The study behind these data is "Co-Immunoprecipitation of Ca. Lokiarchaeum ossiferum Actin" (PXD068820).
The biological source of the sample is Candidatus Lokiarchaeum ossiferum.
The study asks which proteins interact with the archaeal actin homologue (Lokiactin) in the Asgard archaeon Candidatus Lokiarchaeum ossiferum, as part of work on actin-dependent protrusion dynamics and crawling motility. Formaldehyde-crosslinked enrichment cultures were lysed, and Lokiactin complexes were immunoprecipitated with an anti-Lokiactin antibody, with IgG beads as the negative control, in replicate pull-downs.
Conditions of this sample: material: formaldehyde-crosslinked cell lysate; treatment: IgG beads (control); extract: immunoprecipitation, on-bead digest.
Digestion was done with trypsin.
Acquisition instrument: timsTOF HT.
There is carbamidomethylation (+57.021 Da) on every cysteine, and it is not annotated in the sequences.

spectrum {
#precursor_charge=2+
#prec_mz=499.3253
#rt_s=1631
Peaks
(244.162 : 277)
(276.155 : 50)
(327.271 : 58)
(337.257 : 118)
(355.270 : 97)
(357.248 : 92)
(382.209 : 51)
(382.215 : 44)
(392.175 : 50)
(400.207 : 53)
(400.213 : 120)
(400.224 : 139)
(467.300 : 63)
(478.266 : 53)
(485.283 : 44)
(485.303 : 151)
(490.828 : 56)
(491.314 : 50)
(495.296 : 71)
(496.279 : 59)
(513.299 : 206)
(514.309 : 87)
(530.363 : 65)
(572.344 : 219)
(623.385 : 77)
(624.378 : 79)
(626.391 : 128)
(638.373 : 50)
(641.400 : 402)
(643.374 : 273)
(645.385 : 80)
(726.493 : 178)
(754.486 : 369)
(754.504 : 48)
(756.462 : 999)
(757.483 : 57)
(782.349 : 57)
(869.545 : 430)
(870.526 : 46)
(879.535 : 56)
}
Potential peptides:
1. KLLASQIPK, very strong, 99%
Mods: none; Calculated monoisotopic mass: 996.6332 Da; Mass error: +2.9 ppm; Species: Candidatus Lokiarchaeum; Neutral mass: 996.636 Da; Residues the ladder does not order: P8-K9
Marked peaks: 756.46 is y7 | 869.55 is y8 | 641.40 is b6 | 754.49 is b7 | 244.16 is y2 | 643.37 is y6 | 572.34 is y5 | 485.30 is y4 | 337.26 is b3-H2O | 355.27 is b3 | 357.25 is y3 | 624.38 is b6-NH3 | 623.39 is b6-H2O | 467.30 is y4-H2O | 327.27 is a3